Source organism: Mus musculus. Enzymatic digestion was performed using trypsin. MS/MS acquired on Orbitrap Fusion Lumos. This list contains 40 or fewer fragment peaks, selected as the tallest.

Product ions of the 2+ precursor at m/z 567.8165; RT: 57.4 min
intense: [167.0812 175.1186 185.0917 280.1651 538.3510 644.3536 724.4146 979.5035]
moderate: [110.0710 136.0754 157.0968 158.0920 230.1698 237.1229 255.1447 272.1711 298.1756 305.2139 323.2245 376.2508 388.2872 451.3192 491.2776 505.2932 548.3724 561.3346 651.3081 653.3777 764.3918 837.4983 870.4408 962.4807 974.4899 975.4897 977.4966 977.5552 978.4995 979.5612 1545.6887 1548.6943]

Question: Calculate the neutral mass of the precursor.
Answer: Subtract 1.00728 from the m/z and multiply the result by 2: 1133.618 Da.

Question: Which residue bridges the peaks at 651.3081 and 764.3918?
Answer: Between the peaks lies a gap of 113.0837, matching leucine or isoleucine (L/I), for which the residue mass is 113.0841.

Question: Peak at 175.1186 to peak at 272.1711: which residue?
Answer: The match is proline (P): gap 97.0525, residue mass 97.0528.

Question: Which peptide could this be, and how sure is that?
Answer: [TMTpro]-ADC[Carbamidomethyl]LVPR (confidence 0.99)

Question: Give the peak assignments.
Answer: y1-NH3 (158.0920), y1 (175.1186), y2-NH3 (255.1447), y2 (272.1711), cleaved tag (305.2139), b1 (376.2508), b2 (491.2776), y5 (644.3536), b3 (651.3081), b4 (764.3918)

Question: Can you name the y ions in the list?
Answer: y1, y2 and y5.

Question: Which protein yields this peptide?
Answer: Inositol 1,4,5-trisphosphate-gated calcium channel ITPR2 (Itpr2, Q9Z329), residues 377 to 383.

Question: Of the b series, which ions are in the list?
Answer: b1, b2, b3 and b4.

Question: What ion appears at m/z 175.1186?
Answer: Peak m/z 175.1186 -> y1: the last residue (R), charge 1+.